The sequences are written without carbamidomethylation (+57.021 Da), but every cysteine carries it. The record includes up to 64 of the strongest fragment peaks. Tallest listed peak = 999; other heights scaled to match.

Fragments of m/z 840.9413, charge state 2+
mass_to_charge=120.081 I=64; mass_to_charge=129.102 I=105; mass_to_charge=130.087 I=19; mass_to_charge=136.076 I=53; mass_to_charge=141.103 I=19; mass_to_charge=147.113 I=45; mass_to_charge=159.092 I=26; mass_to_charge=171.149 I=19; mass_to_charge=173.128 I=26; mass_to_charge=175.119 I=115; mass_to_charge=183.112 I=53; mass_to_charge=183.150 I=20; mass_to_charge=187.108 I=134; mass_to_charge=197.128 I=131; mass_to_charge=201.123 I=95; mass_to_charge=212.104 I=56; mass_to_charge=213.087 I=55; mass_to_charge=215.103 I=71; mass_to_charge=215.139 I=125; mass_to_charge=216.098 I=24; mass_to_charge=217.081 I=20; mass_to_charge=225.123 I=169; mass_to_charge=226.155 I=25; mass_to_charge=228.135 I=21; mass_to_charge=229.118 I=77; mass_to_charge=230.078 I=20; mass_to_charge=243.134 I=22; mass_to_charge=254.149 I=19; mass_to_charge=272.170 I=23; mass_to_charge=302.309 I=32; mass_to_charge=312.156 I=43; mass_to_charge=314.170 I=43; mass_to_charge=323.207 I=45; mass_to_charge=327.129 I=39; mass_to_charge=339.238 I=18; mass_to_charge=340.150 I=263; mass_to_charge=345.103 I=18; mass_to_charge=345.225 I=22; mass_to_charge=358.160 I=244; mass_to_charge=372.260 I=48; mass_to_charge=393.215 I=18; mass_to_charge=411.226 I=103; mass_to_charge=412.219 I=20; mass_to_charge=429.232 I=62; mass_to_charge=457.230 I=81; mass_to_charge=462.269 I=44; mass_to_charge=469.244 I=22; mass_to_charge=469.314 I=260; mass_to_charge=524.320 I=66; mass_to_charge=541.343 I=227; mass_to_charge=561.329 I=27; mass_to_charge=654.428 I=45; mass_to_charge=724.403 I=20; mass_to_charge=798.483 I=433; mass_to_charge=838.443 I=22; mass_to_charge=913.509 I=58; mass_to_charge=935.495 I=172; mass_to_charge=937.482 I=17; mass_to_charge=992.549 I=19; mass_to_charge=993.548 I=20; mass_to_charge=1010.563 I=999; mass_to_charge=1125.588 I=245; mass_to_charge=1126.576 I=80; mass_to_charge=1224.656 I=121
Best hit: ELDVVDPDGSIPVGLR [near certain]
Calculated mass: 1679.8730 Da
Intensity explained: 74%
Cleavages seen: 11 of 15
Protein's organism: Mus musculus
Neutral mass: 1679.868 Da
Peak annotations:
1010.563 → y10
798.483 → y8
340.150 → b3-H2O
1125.588 → y11
358.160 → b3
541.343 → y5
225.123 → b2-H2O
187.108 → internal DV-CO
197.128 → internal PV
215.139 → a2
1224.656 → y12
175.119 → y1
411.226 → internal VVDP
201.123 → internal SI
457.230 → b4
229.118 → internal LD
215.103 → internal DV
524.320 → y5-NH3
429.232 → a4
913.509 → y9
213.087 → internal DP
183.112 → internal SI-H2O
654.428 → y6
312.156 → internal VDP
314.170 → internal DVV
173.128 → internal SI-CO
243.134 → b2
345.225 → y3
993.548 → y10-H2O iso1
992.549 → y10-H2O
254.149 → internal PVG
Probably mixed in: TDLNPDNLQGGDDLDPNYVLSSR [z=3] - b2 217.081, y4 462.269, y6 724.403, y7 838.443, y8 935.495

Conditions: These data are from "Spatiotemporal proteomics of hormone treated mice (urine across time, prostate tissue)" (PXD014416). The sample originates from Mus musculus. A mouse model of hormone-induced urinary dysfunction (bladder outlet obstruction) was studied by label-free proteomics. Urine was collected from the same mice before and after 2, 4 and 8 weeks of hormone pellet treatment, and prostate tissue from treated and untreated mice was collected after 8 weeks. Sample conditions: material: prostate; treatment: untreated; time: 8 weeks. Digestion enzyme: trypsin. The instrument in this experiment was Q Exactive; ions were fragmented by HCD.